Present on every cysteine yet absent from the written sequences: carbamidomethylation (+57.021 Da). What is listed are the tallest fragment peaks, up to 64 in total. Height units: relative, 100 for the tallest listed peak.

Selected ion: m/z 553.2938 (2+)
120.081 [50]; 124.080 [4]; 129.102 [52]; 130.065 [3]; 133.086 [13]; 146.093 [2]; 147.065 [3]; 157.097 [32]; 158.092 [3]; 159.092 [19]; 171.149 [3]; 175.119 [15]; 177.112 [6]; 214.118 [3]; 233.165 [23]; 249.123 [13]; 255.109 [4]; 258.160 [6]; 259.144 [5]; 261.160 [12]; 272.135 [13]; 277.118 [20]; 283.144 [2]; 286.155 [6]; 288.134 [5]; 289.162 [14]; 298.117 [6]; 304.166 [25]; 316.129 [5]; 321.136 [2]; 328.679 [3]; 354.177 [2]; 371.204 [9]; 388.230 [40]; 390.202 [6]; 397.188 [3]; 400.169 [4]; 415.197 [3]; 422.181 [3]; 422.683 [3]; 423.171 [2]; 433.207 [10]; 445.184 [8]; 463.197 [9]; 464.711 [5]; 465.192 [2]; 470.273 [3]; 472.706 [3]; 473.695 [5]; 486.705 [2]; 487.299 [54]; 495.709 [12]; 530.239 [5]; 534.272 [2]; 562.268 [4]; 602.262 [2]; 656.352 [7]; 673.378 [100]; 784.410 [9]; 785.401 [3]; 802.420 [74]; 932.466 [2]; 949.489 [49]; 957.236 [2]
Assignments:
175.119 → y1+
289.162 → y2+
388.230 → y3+
487.299 → y4+
673.378 → y5+
802.420 → y6+
949.489 → y7+
157.097 → b1+
304.166 → b2+
433.207 → b3+
158.092 → y1-NH3+
272.135 → y2-NH3+
371.204 → y3-NH3+
470.273 → y4-NH3+
656.352 → y5-NH3+
328.679 → y5-NH3++
784.410 → y6-H2O+
785.401 → y6-NH3+
932.466 → y7-NH3+
286.155 → b2-H2O+
415.197 → b3-H2O+
129.102 → a1+
214.118 → VN internal
249.123 → FE-CO internal
277.118 → FE internal
288.134 → EW-CO internal
298.117 → EW-H2O internal
316.129 → EW internal
445.184 → FEW-H2O internal
463.197 → FEW internal
562.268 → FEWV internal
120.081 → F immonium
159.092 → W immonium
Sequences that fit:
  (carb)-LFEWVVNR, near certain
Mods: carbamylation on the N-terminus
Calculated mass: 1104.5716 Da
Mass error: +1.3 ppm
Matched intensity: 81%
Source protein: Unconventional myosin-Ig (MYO1G, B0I1T2)
Species: Homo sapiens

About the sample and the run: Organism of origin: Homo sapiens. Digestion: trypsin. Tandem mass spectra were obtained by HCD.